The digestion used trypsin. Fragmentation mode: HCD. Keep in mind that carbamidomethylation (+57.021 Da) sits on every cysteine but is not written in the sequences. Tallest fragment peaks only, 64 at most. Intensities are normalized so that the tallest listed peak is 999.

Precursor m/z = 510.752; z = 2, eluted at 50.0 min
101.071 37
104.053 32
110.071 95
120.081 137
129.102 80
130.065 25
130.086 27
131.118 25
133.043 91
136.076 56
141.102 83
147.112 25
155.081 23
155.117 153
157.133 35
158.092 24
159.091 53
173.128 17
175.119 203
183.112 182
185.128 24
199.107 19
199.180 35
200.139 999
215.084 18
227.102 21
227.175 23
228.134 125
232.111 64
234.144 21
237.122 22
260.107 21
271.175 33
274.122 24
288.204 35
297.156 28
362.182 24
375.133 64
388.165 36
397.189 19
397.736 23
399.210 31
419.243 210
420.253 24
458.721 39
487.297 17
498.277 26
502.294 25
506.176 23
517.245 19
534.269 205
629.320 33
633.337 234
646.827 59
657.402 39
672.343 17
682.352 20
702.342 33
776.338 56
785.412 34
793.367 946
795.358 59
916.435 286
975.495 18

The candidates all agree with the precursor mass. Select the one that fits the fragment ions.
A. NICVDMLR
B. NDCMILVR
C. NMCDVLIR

Answer: A, NICVDMLR. b and y ions matched: 9 for A, 1 for B and 2 for C.

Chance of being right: 0.99
Ion assignments: 200.139 [a2], 793.367 [y6], 633.337 [y5], 419.243 [y3], 534.269 [y4], 175.119 [y1], 228.134 [b2], 133.043 [imm C(cam)], 232.111 [int(CV-CO)], 375.133 [int(CVD)], 776.338 [y6-NH3], 388.165 [b3], 288.204 [y2], 271.175 [y2-NH3], 104.053 [imm M], 274.122 [int(IC)], 158.092 [y1-NH3], 506.176 [int(CVDM)], 260.107 [int(CV)], 517.245 [y4-NH3], 397.189 [y6 2+]